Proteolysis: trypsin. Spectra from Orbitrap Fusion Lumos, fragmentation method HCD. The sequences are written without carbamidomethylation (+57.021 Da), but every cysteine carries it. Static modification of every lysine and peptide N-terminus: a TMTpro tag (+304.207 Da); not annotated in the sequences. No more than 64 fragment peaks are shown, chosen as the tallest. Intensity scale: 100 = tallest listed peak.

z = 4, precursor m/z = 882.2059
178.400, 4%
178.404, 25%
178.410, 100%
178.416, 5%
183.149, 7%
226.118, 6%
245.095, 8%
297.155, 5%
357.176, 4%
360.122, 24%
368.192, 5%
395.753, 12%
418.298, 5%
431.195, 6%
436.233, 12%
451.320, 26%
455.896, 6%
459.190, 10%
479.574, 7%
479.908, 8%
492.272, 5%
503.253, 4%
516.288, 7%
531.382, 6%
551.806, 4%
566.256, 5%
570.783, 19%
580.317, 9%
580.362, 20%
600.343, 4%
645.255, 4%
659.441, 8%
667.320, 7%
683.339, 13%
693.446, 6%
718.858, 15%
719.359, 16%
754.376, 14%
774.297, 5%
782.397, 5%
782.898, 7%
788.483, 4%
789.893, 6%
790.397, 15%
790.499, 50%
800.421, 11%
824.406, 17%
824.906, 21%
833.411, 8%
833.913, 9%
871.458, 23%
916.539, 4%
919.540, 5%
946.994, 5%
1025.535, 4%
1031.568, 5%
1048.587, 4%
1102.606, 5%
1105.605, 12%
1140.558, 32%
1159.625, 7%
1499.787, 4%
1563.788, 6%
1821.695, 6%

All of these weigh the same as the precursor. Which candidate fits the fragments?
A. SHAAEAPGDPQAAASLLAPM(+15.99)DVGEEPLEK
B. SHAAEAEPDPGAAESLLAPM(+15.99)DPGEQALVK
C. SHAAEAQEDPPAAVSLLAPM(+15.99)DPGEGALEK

The peptide is SHAAEAPGDPQAAASLLAPM(+15.99)DVGEEPLEK (A). b and y ions that find a matching peak: 22 for A, 6 for B and 9 for C.

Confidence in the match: high
Peaks accounted for: int PQ 226.12, int PM(+15.99) 245.10, int PQA 297.16, int PM(+15.99)D 360.12, int PQAA 368.19, y4++ 395.75, b6++ 436.23, y1 451.32, int PM(+15.99)DV 459.19, int PGDPQA 566.26, b9++ 570.78, y2 580.36, b3 600.34, int PM(+15.99)DVGE 645.26, b11++ 683.34, y3 693.45, b12++ 718.86, b12++ 13C 719.36, b13++ 754.38, y11++ 782.40, y11++ 13C 782.90, b14++ 789.89, y4 790.50, b5 800.42, b15-H2O++ 824.41, b15-H2O++ 13C 824.91, b15++ 833.41, b15++ 13C 833.91, b6 871.46, y5 919.54, b8 1025.54, y6 1048.59, y7 1105.61, b9 1140.56, y11-CH4SO 1499.79, y11 1563.79